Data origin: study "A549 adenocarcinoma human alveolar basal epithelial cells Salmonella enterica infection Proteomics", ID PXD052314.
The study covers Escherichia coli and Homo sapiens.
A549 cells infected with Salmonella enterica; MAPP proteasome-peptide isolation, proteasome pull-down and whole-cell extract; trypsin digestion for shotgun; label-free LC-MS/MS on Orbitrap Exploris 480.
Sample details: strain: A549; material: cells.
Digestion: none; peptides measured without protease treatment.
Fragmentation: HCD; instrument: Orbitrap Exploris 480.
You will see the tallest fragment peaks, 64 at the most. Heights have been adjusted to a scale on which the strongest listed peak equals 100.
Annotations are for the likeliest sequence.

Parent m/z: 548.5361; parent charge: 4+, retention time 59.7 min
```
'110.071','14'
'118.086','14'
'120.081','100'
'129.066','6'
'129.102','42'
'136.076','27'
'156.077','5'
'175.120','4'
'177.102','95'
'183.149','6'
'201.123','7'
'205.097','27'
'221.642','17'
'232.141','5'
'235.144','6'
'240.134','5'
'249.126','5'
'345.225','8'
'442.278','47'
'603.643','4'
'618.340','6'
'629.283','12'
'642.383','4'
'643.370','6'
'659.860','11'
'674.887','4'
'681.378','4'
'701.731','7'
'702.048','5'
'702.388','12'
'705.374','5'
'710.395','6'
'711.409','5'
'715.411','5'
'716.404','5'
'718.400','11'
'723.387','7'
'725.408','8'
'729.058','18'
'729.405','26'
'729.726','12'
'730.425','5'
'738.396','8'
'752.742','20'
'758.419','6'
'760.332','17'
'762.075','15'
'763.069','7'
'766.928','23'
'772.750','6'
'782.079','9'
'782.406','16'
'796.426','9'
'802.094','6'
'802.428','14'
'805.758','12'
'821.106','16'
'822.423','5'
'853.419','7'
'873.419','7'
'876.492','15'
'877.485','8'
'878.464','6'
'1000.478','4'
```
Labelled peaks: 175.12 (y1), 232.14 (y2), 345.23 (y3), 442.28 (y4), 221.64 (y4 2+), 876.49 (y8), 659.86 (y12 2+), 716.40 (y13 2+), 760.33 (b6), 873.42 (b7), 711.41 (y7-H2O), 120.08 (immonium F), 136.08 (immonium Y)
Putative peptide: KSSYYMIGEQKFSSLPLGR
Estimated confidence: 0.99
Mods: none | Molecular formula: C99H155N25O29S | Monoisotopic mass: 2190.1143 Da | Precursor error: +0.4 ppm | Intensity explained: 31% | Protein: Nicotinamide N-methyltransferase (NNMT, P40261) | Residues: 200-218 | Order taken from the database: K1-M6, G8-K11, F12-L15